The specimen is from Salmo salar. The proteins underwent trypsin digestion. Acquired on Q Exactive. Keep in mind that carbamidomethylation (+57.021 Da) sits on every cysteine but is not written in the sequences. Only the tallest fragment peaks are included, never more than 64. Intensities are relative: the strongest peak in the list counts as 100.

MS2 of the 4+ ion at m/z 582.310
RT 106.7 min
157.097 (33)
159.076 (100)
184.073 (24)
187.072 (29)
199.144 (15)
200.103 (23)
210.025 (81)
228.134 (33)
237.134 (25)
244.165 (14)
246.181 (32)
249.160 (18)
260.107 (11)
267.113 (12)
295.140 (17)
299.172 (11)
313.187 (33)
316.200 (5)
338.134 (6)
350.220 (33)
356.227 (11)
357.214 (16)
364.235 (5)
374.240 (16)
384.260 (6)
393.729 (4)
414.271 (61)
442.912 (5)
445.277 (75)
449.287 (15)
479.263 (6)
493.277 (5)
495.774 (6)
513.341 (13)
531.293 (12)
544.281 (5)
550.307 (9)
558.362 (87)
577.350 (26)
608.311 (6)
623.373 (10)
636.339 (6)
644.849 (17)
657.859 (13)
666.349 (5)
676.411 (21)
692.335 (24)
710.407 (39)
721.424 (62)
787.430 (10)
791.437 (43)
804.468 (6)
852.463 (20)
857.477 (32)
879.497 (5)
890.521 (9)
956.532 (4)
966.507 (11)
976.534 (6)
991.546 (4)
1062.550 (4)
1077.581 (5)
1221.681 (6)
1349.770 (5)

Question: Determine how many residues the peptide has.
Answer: 21 amino acid residues.

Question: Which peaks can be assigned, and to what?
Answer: {"y2": 246.181, "y3": 374.240, "y4": 445.277, "y5": 558.362, "y6": 721.424, "y7": 852.463, "y8": 966.507, "y12": 1349.770, "b2": 187.072, "y3-H2O": 356.227, "y3-NH3": 357.214, "b10-H2O^2": 544.281, "a2": 159.076, "internal-ALN": 299.172, "internal-IAQ": 313.187, "internal-KAAL": 384.260, "internal-LEHV": 479.263, "internal-PSQLEH": 692.335}

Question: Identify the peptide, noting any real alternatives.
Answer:
1. DAPSQLEHVKAALNMYIAQVK | 99%

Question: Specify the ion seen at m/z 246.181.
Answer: m/z 246.181 = y2; the last 2 residues (VK), charge 1+.